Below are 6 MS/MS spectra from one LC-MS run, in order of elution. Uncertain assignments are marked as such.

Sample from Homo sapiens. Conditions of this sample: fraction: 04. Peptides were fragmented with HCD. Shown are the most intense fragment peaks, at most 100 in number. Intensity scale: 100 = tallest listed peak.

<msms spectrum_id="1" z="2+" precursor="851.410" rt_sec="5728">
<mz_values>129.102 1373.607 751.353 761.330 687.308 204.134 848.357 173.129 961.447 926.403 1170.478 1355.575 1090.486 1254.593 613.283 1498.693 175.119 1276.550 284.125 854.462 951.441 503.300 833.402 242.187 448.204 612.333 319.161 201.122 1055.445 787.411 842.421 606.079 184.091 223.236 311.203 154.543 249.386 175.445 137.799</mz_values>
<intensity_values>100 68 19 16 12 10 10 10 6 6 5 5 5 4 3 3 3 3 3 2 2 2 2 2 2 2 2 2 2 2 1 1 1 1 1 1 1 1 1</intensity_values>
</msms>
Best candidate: SLKPGEELSPTDEN[Deamidated]GK (prob. 0.90)
Molecular formula: C71H116N18O30 | Theoretical neutral mass: 1700.8105 Da | Matched intensity: 87% | Source protein: Aldo-keto reductase family 1 member C3 (AKR1C3, P42330)
Fragment matches: 129.102 is y1-H2O, 1373.607 is y13, 751.353 is y14 2+, 761.330 is y7, 687.308 is y13 2+, 204.134 is y2, 848.357 is y8, 173.129 is a2, 961.447 is y9, 1090.486 is y10, 613.283 is internal PGEELS, 1498.693 is b14, 1276.550 is y12, 284.125 is internal PGE, 854.462 is b8, 242.187 is internal LK, 448.204 is y4, 612.333 is b6, 319.161 is y3, 201.122 is b2, 311.203 is b3-H2O

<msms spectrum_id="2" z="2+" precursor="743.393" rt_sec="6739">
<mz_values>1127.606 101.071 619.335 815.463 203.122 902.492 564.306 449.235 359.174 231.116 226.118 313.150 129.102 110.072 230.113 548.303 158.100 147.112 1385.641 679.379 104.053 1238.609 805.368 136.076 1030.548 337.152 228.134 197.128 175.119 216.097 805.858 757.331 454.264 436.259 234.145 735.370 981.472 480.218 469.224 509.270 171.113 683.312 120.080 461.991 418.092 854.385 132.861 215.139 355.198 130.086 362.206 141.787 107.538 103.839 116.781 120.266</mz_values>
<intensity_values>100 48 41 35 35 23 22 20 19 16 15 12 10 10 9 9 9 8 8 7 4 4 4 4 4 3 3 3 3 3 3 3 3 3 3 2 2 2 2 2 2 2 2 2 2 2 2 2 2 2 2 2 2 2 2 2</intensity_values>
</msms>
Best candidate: MVQPQSPVAVSQSK (prob. 0.99)
Molecular formula: C63H108N18O21S | Theoretical neutral mass: 1484.7657 Da | Matched intensity: 81% | Source protein: Fibronectin (FN1, P02751)
Fragment matches: 1127.606 is y11, 101.071 is Q immonium, 619.335 is y6, 815.463 is y8, 203.122 is a2, 902.492 is y9, 564.306 is y11 2+, 449.235 is y4, 359.174 is b3, 231.116 is b2, 226.118 is internal QP, 313.150 is internal PQS, 129.102 is y1-H2O, 548.303 is y5, 147.112 is y1, 104.053 is M immonium, 1030.548 is y10, 228.134 is internal VQ, 197.128 is internal PV, 216.097 is internal QS, 454.264 is internal PVAVS, 234.145 is y2, 509.270 is internal PQSPV, 171.113 is internal VA, 355.198 is internal SPVA, 130.086 is y1-NH3, 362.206 is y3

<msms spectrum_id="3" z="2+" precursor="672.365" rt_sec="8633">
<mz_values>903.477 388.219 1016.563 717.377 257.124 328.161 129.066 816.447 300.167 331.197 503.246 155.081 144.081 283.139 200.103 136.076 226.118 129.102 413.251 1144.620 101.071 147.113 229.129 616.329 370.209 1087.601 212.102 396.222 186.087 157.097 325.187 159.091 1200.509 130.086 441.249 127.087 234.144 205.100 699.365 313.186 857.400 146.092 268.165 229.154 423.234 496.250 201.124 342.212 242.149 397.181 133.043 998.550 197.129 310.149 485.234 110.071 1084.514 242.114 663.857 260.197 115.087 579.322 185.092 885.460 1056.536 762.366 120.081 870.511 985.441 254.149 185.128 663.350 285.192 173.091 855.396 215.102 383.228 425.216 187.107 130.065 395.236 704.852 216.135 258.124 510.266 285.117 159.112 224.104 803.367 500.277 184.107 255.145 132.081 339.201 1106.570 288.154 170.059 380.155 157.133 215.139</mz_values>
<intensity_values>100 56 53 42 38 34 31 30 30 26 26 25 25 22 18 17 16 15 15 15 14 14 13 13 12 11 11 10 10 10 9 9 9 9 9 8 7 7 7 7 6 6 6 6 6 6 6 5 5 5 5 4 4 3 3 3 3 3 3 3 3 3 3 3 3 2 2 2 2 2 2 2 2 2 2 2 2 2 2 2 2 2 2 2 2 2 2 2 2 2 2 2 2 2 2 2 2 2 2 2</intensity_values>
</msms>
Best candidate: AGAGALSVTIDGPSK (prob. 0.99)
Molecular formula: C57H98N16O21 | Theoretical neutral mass: 1342.7092 Da | Matched intensity: 75% | Source protein: Filamin-A (FLNA, P21333)
Fragment matches: 903.477 is y9, 388.219 is y4, 1016.563 is y10, 717.377 is y7, 257.124 is b4, 328.161 is b5, 129.066 is b2, 816.447 is y8, 300.167 is a5, 331.197 is y3, 503.246 is y5, 155.081 is internal GP, 200.103 is b3, 129.102 is y1-H2O, 413.251 is a6, 1144.620 is y12, 101.071 is a2, 147.113 is y1, 229.129 is a4, 616.329 is y6, 370.209 is y4-H2O, 1087.601 is y11, 186.087 is internal GAG, 157.097 is internal PS-CO, 130.086 is y1-NH3, 441.249 is b6, 127.087 is internal GP-CO, 234.144 is y2, 699.365 is y7-H2O, 313.186 is y3-H2O, 423.234 is b6-H2O, 201.124 is internal LS, 242.149 is internal GAL, 998.550 is y10-H2O, 197.129 is internal TI-H2O, 310.149 is b5-H2O, 485.234 is y5-H2O, 242.114 is internal GPS, 663.857 is precursor-H2O 2+ isotope, 185.092 is internal PS, 885.460 is y9-H2O, 185.128 is internal AL, 663.350 is precursor-H2O 2+, 187.107 is internal SV, 216.135 is y2-H2O, 510.266 is b7-H2O, 159.112 is internal SV-CO, 224.104 is internal GPS-H2O, 288.154 is internal SVT, 157.133 is internal AL-CO, 215.139 is internal TI

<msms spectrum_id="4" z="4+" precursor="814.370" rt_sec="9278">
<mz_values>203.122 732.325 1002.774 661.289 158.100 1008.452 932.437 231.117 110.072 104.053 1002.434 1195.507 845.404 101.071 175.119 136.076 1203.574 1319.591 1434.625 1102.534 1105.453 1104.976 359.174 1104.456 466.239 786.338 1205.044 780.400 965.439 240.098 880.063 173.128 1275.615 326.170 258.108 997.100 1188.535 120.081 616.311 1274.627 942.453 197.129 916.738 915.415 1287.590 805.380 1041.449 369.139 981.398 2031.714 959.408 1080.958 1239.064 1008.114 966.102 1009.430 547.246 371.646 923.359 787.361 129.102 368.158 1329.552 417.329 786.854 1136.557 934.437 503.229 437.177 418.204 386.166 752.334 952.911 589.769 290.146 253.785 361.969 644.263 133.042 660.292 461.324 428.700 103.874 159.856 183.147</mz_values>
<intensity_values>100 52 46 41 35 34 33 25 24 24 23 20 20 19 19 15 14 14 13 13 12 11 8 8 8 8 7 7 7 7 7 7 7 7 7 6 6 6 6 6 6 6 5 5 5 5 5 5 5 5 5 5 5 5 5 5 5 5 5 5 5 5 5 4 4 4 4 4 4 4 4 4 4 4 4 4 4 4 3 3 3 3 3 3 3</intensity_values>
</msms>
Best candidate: [Acetyl]-VQEQC[Carbamidomethyl]C[Carbamidomethyl]HSQLEELHC[Carbamidomethyl]ATGISLANEQDR (prob. 0.90)
Molecular formula: C130H208N42O50S3 | Theoretical neutral mass: 3253.4187 Da | Matched intensity: 30% | Source protein: Fibulin-1 (FBLN1, P23142)
Fragment matches: 732.325 is y6, 661.289 is y5, 932.437 is y8, 110.072 is H immonium, 845.404 is y7, 101.071 is Q immonium, 175.119 is y1, 1102.534 is y10, 1105.453 is b18 2+, 466.239 is internal HSQL, 1274.627 is y12, 915.415 is y8-NH3, 547.246 is y4, 368.158 is internal QEQ-H2O, 418.204 is y3, 386.166 is internal QEQ, 290.146 is y2, 644.263 is y5-NH3, 133.042 is C(cam) immonium

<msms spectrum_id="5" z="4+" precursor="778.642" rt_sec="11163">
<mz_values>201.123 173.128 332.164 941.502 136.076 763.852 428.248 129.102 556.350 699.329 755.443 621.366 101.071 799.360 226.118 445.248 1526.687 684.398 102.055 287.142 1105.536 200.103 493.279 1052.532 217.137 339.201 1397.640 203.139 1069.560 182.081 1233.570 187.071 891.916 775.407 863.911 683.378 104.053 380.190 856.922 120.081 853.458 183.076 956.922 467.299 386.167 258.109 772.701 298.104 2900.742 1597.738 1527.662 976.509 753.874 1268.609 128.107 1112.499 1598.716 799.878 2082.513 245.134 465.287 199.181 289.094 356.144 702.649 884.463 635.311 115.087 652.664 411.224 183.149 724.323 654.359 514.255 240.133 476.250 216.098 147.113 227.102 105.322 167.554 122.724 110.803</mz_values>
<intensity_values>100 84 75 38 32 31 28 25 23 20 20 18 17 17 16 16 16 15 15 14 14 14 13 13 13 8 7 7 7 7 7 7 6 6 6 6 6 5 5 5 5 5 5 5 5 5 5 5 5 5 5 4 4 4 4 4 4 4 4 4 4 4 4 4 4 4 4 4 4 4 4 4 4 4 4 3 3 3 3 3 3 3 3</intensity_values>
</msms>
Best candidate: TVMIPGPQLKPEEEYEEAQGEAQKPQLA picked at isotope +1 (prob. 0.90)
Molecular formula: C136H216N34O47S | Theoretical neutral mass: 3109.5278 Da | Matched intensity: 66% | Source protein: Large ribosomal subunit protein mL45 (MRPL45, Q9BRJ2)
Fragment matches: 201.123 is b2, 173.128 is a2, 332.164 is b3, 941.502 is y9, 136.076 is Y immonium, 428.248 is y4, 556.350 is y5, 755.443 is y7, 101.071 is Q immonium, 226.118 is internal PQ, 445.248 is b4, 684.398 is y6, 102.055 is E immonium, 1105.536 is b20-NH3 2+, 200.103 is internal AQ, 493.279 is internal PGPQL, 1052.532 is y10-NH3, 217.137 is internal MI-CO, 339.201 is internal PQL, 203.139 is y2, 1069.560 is y10, 187.071 is internal GE, 775.407 is b14 2+, 104.053 is M immonium, 380.190 is internal PGPQ, 856.922 is b15 2+, 467.299 is internal PQLK, 386.167 is internal EAQG, 258.109 is internal GEA, 245.134 is internal MI, 356.144 is internal PEE, 411.224 is y4-NH3, 227.102 is internal PE

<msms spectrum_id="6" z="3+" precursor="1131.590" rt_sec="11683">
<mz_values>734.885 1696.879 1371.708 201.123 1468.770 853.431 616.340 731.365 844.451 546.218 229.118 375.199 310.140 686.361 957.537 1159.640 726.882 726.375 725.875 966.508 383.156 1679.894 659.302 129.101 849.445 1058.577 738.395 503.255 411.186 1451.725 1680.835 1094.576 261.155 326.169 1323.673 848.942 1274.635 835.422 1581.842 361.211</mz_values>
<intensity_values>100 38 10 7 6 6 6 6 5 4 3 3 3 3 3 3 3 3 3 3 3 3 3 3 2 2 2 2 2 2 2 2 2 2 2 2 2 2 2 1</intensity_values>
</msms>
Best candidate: RVVQC[Carbamidomethyl]SDLGLDKVPKDLPPDTTLLDLQNNK picked at isotope +1 (prob. 0.50); or RVVQ[Deamidated]C[Carbamidomethyl]SDLGLDKVPKDLPPDTTLLDLQNNK (prob. 0.40)
Deamidation and a 13C precursor both add about 1 Da.
Source protein: Decorin (DCN, P07585)
Fragment matches, assuming the first: 734.885 is y13 2+, 1696.879 is y15, 1371.708 is b12, 201.123 is internal DL-CO, 1468.770 is y13, 616.340 is y5, 731.365 is y6, 844.451 is y7, 229.118 is internal DL, 375.199 is y3, 310.140 is internal PPD, 686.361 is b12 2+, 957.537 is y8, 1159.640 is y10, 726.882 is b13-H2O 2+, 726.375 is y13-NH3 2+, 725.875 is y13-H2O 2+, 129.101 is y1-H2O, 849.445 is y15 2+ isotope, 1058.577 is y9, 503.255 is y4, 411.186 is internal PPDT, 1451.725 is y13-NH3, 261.155 is y2, 326.169 is internal DLP, 848.942 is y15 2+, 1274.635 is y11, 1581.842 is y14